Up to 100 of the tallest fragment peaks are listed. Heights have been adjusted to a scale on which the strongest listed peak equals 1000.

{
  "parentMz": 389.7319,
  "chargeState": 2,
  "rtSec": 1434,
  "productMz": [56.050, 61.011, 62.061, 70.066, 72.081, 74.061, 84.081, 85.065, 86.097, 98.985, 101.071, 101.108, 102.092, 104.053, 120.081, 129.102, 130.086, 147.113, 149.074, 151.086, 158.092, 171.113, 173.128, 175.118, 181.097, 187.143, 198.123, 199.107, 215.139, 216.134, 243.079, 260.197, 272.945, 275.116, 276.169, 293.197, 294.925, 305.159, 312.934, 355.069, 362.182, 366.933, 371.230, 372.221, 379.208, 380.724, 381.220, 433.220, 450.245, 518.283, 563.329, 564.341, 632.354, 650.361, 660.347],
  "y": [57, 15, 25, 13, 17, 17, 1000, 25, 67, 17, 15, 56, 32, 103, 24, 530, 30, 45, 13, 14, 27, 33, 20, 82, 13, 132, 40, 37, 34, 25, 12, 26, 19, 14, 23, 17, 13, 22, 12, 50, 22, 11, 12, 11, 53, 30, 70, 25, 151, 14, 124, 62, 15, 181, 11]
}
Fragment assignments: 175.118 y1 | 379.208 y3 | 450.245 y4 | 563.329 y5 | 650.361 y6 | 216.134 b2 | 158.092 y1-17 | 305.159 y2-17 | 362.182 y3-17 | 433.220 y4-17 | 632.354 y6-18 | 198.123 b2-18 | 199.107 b2-17 | 101.108 a1 | 380.724 parent-18^2 | 381.220 parent-17^2 | 84.081 K-17 immonium | 86.097 L/I immonium | 120.081 F immonium
First choice: KSIAGFR - almost certain
Formula: C35H59N11O9; Error: -0.6 ppm; Explained intensity: 58%; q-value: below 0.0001; Protein match: Large ribosomal subunit protein uL5 (rplE, A0ABM5M3M0); Precursor neutral mass: 777.449 Da; Stretches of unproven order: G5-F6

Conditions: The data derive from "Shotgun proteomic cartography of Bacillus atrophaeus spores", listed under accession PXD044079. The biological material was derived from Bacillus atrophaeus ATCC 9372. Sample conditions: strain: ATCC 9372; material: spores; extract: SDS-PAGE single band, trypsin digest. Proteolysis: trypsin. MS/MS acquired on Q Exactive HF.